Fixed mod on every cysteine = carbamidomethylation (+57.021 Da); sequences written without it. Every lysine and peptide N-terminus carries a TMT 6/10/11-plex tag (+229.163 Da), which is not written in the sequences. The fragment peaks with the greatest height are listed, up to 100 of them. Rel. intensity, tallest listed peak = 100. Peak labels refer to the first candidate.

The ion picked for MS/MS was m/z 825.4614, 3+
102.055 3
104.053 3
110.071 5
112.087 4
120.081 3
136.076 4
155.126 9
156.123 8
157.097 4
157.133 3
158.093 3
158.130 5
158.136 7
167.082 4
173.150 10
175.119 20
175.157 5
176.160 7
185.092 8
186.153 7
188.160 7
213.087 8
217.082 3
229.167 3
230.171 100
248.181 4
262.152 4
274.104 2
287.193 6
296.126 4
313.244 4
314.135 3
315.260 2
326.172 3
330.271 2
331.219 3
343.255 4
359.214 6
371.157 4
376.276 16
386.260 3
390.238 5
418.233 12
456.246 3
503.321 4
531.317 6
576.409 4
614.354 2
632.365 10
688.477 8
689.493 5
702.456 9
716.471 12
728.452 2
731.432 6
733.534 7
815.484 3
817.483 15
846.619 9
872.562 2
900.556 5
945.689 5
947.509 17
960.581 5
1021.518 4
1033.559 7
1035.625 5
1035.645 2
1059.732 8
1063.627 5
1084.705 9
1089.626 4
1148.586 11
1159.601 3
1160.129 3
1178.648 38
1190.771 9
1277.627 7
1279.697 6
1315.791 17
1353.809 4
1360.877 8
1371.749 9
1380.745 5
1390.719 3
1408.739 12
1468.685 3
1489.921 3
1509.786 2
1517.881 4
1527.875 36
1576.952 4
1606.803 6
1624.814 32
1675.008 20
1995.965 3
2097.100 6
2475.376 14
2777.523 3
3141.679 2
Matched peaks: 175.12 y1 | 960.58 y6 | 1089.63 y7 | 1315.79 y9 | 1527.88 y11 | 287.19 b1 | 418.23 b2 | 531.32 b3 | 632.37 b4 | 731.43 b5 | 947.51 b7 | 158.09 y1-NH3 | 614.35 b4-H2O | 390.24 a2 | 503.32 a3 | 296.13 TDP-H2O internal | 314.14 TDP internal | 326.17 PDL internal | 102.06 immonium E | 104.05 immonium M | 112.09 immonium R-NH3 | 230.17 cleaved tag
First choice: GMITVTDPDLIEKSNLNR (very high)
Mods: only the fixed ones
Theoretical neutral mass: 2473.3616 Da
Matched intensity: 35%
Bond coverage: 10 of 17
Protein match: Ubiquitin-like modifier-activating enzyme 6 (UBA6, A0AVT1)
Location: 491-508
Protein's organism: Homo sapiens
Neutral mass: 2473.362 Da

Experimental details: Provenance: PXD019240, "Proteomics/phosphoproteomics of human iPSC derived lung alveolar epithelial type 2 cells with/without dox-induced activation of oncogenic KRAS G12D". Material from Homo sapiens was analysed. The sample: strain: iPSC line with NKX2-1 GFP and SFTPC tdTomato reporters; material: iPSC-derived alveolar epithelial type 2 cells; genotype: doxycycline-inducible KRAS G12D in AAVS1; extract: whole proteome; tmt mix: doxycycline vs vehicle. Peptides were produced with trypsin as the protease. The experiment used Q Exactive HF-X as its mass spectrometer. These are deconvoluted peaks, so an ion of higher charge, the precursor included, can appear at its 1+ m/z.